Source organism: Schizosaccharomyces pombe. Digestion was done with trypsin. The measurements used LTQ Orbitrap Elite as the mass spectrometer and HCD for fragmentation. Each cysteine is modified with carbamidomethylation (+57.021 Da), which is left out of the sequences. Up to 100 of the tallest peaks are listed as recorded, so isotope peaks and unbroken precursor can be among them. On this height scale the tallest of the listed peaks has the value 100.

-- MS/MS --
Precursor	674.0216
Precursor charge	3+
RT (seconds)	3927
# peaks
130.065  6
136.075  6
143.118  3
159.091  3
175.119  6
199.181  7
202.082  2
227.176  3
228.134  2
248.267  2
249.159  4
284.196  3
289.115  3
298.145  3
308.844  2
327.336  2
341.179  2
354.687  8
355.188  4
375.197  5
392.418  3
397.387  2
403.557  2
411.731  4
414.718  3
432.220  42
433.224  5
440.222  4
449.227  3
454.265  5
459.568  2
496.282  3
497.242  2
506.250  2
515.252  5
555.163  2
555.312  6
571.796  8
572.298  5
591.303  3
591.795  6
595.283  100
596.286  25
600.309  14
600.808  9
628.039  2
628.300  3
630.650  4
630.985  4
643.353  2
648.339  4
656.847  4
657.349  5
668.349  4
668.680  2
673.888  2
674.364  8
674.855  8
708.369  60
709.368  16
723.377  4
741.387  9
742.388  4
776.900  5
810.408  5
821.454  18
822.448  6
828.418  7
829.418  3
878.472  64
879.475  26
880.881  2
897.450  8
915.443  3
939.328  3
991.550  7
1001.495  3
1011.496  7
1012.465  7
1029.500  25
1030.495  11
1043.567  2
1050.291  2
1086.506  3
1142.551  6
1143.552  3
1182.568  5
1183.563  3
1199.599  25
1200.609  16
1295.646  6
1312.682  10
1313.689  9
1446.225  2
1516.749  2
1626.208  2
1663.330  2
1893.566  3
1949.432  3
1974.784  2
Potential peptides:
#1 IPTAATWSSNLGLIYGAER - 95%
Mods: none | Molecular formula: C91H142N24O28 | Calculated mass: 2019.0425 Da | Mass error: +0.2 ppm | Matched intensity: 75% | Backbone bonds with an ion: 12 of 18 | From protein: Elongator complex protein 2 (elp2, O94533) | Location: 14-32 | Measured neutral mass: 2019.043 Da
Explained peaks:
136.075  imm. Y
159.091  imm. W
175.119  y1
199.181  internal LI-CO
202.082  internal SN
227.176  internal LI
228.134  internal NL
284.196  a3
289.115  internal SSN
298.145  y5(2+)
341.179  internal PTAA
354.687  y6(2+)
355.188  y6(2+) isotope
375.197  y3
432.220  y4
433.224  y4 isotope
454.265  b5
496.282  y9(2+)
555.312  b6
595.283  y5
596.286  y5 isotope
668.349  p-NH3(3+)
668.680  p-NH3(3+) isotope
708.369  y6
709.368  y6 isotope
723.377  b7-H2O
741.387  b7
742.388  b7 isotope
810.408  b8-H2O
821.454  y7
828.418  b8
829.418  b8 isotope
878.472  y8
879.475  y8 isotope
897.450  b9-H2O
991.550  y9
1011.496  b10-H2O
1012.465  b10-NH3
1029.500  b10
1030.495  b10 isotope
1182.568  b12-NH3
1183.563  b12-NH3 isotope
1199.599  b12
1200.609  b12 isotope
1295.646  b13-NH3
1312.682  b13
1313.689  b13 isotope